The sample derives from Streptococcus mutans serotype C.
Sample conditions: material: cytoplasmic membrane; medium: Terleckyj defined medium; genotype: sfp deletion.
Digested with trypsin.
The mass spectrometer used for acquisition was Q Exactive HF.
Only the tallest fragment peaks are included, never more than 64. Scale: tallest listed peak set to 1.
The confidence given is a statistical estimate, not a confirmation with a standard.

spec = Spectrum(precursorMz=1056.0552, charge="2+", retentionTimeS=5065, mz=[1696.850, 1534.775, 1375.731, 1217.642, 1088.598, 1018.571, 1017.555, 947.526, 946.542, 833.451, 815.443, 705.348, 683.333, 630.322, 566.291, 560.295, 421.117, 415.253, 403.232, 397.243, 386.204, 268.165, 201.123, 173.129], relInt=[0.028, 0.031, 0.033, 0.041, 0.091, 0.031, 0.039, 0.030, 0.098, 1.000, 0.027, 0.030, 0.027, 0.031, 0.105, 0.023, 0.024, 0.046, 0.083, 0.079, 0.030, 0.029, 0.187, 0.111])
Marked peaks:
y4	403.232
y5 +Y	566.291
y8 +PGL	833.451
y9 +I	946.542
y10 +A	1017.555
y11 +A	1088.598
y12 +E	1217.642
y17	1696.850
b2 +TV	201.123
b4 +LT	415.253
b14	1375.731
y4-NH3	386.204
b4-H2O	397.243
a2	173.129
IPG internal	268.165
PGLYQA internal	630.322
Best candidate: TVLTYGTGTEAAIPGLYQAGK
Assignment confidence: 99%
Could also be: none
Mods: none
Formula: C95H151N23O31
Matched intensity: 90%
Bond coverage: 10 of 20
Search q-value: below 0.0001
Order not fixed by the main ion series: T1-V2, L3-T4, Y5-T9, G15-L16, Q18-K21